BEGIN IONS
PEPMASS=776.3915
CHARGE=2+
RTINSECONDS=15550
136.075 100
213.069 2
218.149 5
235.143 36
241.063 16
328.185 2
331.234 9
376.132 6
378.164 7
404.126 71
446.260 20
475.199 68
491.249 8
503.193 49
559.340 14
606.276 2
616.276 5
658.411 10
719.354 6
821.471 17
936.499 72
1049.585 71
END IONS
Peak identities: y2 +AK 218.15, y3 +L 331.23, y4 +D 446.26, y5 +I 559.34, y6 +V 658.41, y7 +Y 821.47, y8 +D 936.50, y9 +I 1049.59, b2 +C[Pyro-carbamidomethyl]P 241.06, b3 +Y 404.13, b4 +V 503.19, b5 +I 616.28, a2 213.07, a3 376.13, a4 475.20, internal VID 328.19, internal DYV 378.16, internal YVID 491.25, immonium Y 136.08
Candidate peptides: {"C[Pyro-carbamidomethyl]PYVIDYVIDLAK": 0.75, "something else": 0.25}

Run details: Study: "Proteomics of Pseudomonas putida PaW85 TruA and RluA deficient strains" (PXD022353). In terms of species, the sample is from Pseudomonas putida KT2440. Experimental condition: strain: PaW85 (KT2440 isogenic); material: whole cells; genotype: truA deletion; medium: M9 glucose + casamino acids; time: mid-log phase. Digestion enzyme: trypsin. Tandem mass spectra were obtained on LTQ Orbitrap XL.